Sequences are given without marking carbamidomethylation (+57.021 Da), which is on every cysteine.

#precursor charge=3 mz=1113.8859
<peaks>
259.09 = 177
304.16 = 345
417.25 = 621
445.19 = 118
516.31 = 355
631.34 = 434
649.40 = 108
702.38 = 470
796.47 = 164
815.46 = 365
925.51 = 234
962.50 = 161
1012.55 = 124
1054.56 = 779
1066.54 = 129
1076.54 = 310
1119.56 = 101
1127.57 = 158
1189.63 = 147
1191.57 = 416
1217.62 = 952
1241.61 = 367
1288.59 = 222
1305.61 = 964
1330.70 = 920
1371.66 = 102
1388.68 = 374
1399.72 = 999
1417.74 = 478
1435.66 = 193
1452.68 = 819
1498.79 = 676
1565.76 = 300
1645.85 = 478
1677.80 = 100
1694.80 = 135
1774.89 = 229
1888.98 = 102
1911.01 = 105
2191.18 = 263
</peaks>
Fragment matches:
- int(EE), 259.09
- y2, 304.16
- y3, 417.25
- int(SVEE), 445.19
- y4, 516.31
- y5, 631.34
- b6, 649.40
- y6, 702.38
- b7, 796.47
- y7, 815.46
- b8, 925.51
- y8, 962.50
- y9-64, 1012.55
- b9, 1054.56
- y9, 1076.54
- y10-64, 1127.57
- a10, 1189.63
- y10, 1191.57
- b10, 1217.62
- y11-64, 1241.61
- y11-17, 1288.59
- y11, 1305.61
- b11, 1330.70
- y12-64, 1388.68
- b12-18, 1399.72
- b12, 1417.74
- y12-17, 1435.66
- y12, 1452.68
- b13-18, 1498.79
- y13, 1565.76
- b14, 1645.85
- y14, 1694.80
- b15, 1774.89
Interpretation: VIVHSLFEEYLSVEELFNDNM(ox)LADVIER
ID confidence: secure, 99%
Also possible: none
Modifications: oxidation on M21 | Molecular formula: C150H231N35O49S | Error: -0.7 ppm | Bond coverage: 20 of 27

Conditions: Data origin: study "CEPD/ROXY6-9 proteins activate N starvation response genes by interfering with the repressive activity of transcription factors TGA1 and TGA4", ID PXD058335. Organism of origin: Arabidopsis thaliana. Proximity labeling (TurboID) was used to identify proteins near the glutaredoxin-like protein ROXY9/CEPD in Arabidopsis roots, to understand how CEPDs activate nitrogen starvation response genes through TGA1/TGA4 transcription factors. Roots from UBQ10:HA2-TurboID-ROXY9 lines (cepd quadruple mutant background) and a UBQ10:HA2-TurboID control line, grown under full-nutrition or full-to-low nitrogen transfer regimes, were biotin-labeled in 4 independent experiments. Sample conditions: strain: Col-0; material: root; treatment: biotin 150 µM, 1 h; extract: streptavidin pull-down of biotinylated proteins. Proteolysis was carried out with trypsin. Spectra from Q Exactive HF. Peaks come from MaxQuant's processed lists, in which most multiply charged fragments are given as 1+.